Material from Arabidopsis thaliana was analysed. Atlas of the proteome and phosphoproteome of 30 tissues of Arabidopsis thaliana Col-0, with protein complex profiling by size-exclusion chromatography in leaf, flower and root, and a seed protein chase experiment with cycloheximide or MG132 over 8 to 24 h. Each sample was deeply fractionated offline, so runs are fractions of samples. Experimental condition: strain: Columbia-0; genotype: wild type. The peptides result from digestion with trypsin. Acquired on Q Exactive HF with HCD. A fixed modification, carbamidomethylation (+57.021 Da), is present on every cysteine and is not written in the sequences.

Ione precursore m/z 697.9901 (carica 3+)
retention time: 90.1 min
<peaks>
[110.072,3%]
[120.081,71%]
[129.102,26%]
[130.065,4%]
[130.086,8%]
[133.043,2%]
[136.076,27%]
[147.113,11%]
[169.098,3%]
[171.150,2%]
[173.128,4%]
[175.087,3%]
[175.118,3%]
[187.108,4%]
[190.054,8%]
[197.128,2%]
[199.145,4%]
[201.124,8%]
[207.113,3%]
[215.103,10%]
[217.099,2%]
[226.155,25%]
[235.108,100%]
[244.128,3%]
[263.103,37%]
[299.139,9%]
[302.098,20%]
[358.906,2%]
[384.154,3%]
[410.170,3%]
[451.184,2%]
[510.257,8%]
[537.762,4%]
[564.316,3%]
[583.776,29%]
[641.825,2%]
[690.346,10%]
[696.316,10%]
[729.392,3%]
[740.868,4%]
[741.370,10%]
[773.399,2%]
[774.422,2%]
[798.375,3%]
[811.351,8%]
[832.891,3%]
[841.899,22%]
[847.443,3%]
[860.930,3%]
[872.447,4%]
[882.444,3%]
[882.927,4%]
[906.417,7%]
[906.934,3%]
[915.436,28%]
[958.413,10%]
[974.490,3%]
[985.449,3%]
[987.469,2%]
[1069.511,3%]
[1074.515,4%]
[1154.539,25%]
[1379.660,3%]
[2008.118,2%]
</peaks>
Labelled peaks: 120.08 F immonium | 129.10 y1-H2O | 130.09 y1-NH3 | 147.11 y1 | 197.13 internal PV | 226.16 internal PK | 235.11 a2 | 263.10 b2 | 302.10 internal N[Deamidated]GE | 410.17 b3 | 451.18 internal FSDT | 510.26 y4 | 641.83 y11(2+) | 690.35 y12(2+) | 696.32 y6 | 740.87 y13(2+) | 798.38 y14(2+) | 811.35 y7 | 832.89 y15-H2O(2+) | 841.90 y15(2+) | 906.42 y16-H2O(2+) | 906.93 y16-NH3(2+) | 915.44 y16(2+) | 958.41 y8 | 1154.54 y10
Leading candidate: DFFSDTPKPVFN[Deamidated]GESFEK, 0.99
Chemical formula: C97H134N20O32; Bonds covered: 12 of 17; Observed mass: 2090.948 Da